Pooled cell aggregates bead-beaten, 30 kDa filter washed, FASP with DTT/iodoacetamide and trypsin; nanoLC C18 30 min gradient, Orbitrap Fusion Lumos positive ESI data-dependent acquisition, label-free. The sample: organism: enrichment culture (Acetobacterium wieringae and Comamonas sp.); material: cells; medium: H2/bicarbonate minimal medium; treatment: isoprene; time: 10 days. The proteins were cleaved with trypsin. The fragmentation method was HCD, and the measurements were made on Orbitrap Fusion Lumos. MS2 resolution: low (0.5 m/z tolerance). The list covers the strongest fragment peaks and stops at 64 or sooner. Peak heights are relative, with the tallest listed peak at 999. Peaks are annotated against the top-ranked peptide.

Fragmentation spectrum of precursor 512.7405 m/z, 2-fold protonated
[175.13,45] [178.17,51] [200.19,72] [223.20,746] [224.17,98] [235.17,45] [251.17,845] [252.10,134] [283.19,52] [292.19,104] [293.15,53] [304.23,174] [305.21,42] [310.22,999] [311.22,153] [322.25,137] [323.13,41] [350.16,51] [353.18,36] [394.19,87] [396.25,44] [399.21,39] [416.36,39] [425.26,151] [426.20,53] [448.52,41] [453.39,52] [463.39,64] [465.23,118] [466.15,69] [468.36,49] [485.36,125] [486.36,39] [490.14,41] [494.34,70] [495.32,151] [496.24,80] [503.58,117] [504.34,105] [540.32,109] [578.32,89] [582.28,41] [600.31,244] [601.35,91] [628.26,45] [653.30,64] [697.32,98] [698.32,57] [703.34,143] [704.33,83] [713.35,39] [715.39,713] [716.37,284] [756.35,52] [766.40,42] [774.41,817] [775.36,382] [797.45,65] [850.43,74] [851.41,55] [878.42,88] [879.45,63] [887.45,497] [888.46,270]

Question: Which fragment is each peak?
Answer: 310.22 = y2 +YK; 425.26 = y3 +D; 540.32 = y4 +D; 703.34 = y5 +Y; 774.41 = y6 +A; 887.45 = y7 +L; 251.17 = b2 +HL; 322.25 = b3 +A; 485.36 = b4 +Y; 600.31 = b5 +D; 715.39 = b6 +D; 878.42 = b7 +Y; 292.19 = y2-H2O; 756.35 = y6-H2O; 304.23 = b3-H2O; 582.28 = b5-H2O; 697.32 = b6-H2O; 223.20 = a2; 850.43 = a7; 426.20 = y3 iso1; 486.36 = b4 iso1; 601.35 = b5 iso1; 698.32 = b6-H2O iso1; 704.33 = y5 iso1; 716.37 = b6 iso1; 775.36 = y6 iso1; 879.45 = b7 iso1; 888.46 = y7 iso1

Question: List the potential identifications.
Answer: HLAYDDYK
Certainty: 99%